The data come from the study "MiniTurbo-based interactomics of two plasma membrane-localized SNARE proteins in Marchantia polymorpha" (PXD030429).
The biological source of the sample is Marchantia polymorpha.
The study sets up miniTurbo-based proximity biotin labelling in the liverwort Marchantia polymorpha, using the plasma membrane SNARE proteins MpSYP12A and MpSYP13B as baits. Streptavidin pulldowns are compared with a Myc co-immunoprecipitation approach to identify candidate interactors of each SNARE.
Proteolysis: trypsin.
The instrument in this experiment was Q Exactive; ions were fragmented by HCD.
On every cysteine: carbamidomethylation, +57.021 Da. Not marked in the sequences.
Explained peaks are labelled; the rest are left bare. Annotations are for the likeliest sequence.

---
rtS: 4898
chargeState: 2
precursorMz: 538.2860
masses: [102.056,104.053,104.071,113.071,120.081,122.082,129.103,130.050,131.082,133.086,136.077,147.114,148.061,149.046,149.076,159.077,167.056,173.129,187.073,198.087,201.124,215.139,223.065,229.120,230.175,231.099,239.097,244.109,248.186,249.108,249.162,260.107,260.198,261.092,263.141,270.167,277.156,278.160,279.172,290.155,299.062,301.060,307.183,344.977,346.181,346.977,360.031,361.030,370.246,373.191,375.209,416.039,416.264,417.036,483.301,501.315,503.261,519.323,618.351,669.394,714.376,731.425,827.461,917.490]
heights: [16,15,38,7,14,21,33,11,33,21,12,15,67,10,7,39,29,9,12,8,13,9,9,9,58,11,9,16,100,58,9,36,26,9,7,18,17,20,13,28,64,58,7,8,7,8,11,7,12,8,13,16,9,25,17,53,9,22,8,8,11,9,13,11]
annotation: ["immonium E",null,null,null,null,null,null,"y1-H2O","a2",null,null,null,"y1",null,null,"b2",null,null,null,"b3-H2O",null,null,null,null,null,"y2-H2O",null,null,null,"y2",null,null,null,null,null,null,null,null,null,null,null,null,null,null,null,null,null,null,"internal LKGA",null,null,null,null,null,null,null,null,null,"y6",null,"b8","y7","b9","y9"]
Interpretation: ASGELKGALTE
Reliability: near certain, 99%
Alternatives: none close
Mods: none; Chemical formula: C45H78N12O18; Calculated mass: 1074.5557 Da; Bond coverage: 6 of 10; Protein match: Thioredoxin domain-containing protein (AXG93_17s1020, A0A176VHX6); Species: Marchantia polymorpha; Observed mass: 1074.557 Da; Residues whose order the peaks leave open: A1-S2, G3-E4, K6-A8